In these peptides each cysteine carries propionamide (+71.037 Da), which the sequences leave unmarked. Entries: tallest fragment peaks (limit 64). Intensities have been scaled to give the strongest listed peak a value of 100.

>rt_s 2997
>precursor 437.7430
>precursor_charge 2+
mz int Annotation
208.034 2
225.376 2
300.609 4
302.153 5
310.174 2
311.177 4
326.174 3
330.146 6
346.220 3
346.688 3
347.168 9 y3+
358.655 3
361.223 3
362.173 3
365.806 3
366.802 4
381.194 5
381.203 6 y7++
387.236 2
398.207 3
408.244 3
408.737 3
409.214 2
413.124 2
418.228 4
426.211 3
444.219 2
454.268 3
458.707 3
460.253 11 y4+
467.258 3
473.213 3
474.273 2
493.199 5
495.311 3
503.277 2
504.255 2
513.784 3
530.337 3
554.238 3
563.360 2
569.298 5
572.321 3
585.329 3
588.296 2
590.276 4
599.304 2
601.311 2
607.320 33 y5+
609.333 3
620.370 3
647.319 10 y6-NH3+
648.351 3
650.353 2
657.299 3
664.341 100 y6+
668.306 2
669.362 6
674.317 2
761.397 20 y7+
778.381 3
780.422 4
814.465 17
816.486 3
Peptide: LPGFLGDR, 99%
Modifications: none
Elemental formula: C40H63N11O11
Mass error: +0.7 ppm
Explained intensity: 50%
Bonds covered: 5 of 7
Protein: Prolow-density lipoprotein receptor-related protein 1 (LRP1, Q07954)
Protein positions: 4295-4302
Species: Homo sapiens

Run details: Sample source (organism): Homo sapiens. Sample details: material: cerebral cortex; clinical group: Alzheimer disease; extract: sarkosyl-insoluble fraction. The proteins underwent trypsin digestion. Recorded on timsTOF Pro.